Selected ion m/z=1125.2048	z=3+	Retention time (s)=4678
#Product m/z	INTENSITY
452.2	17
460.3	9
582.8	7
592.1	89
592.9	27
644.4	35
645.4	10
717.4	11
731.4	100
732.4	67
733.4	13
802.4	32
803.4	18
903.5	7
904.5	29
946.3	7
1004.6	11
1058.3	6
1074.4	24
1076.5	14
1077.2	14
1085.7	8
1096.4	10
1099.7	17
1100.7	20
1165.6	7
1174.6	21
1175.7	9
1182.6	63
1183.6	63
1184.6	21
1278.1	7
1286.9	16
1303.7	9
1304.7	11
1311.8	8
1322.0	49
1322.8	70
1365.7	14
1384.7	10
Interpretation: [TMTpro]-LALDGETLGEEEQEDEQ[Deamidated]PPWASPSPTSR
Estimated confidence: medium
Competing matches: [TMTpro]-LALDGETLGEEEQ[Deamidated]EDEQPPWASPSPTSR, very low
The fragments leave the site open.
Measured neutral mass: 3372.593 Da
Fragment matches under the best match: {"y4": 460.3, "y6 +PS": 644.4, "y7 +S": 731.4, "y8 +A": 802.4, "y10 +PW": 1085.7, "y11 +P": 1182.6, "y11 2+": 592.1, "y12 +Q[Deamidated]": 1311.8, "y19 2+": 1100.7, "b6": 903.5, "b7 +T": 1004.6, "b9 +LG": 1174.6, "b10 +E": 1303.7, "b17 2+": 1096.4, "b20 2+ +PPW": 1286.9, "b21 2+ +A": 1322.0, "b22 2+ +S": 1365.7, "y11-NH3": 1165.6, "y11-H2O 2+": 582.8, "b8-H2O": 1099.7, "b4 or b11 2+": 717.4, "y6 13C": 645.4, "y8 13C": 803.4, "b9 13C": 1175.7}

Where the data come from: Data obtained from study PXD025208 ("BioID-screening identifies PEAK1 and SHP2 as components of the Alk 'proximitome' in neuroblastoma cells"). Organism of origin: Homo sapiens. Recorded for this sample: strain: neuroblastoma cell line expressing inducible ALK-BirA*; material: cells; extract: streptavidin pull-down of biotinylated proteins. The peptides result from digestion with trypsin. Instrument: Orbitrap Fusion Lumos, CID. The fragment scans are low resolution (about ±0.5 m/z).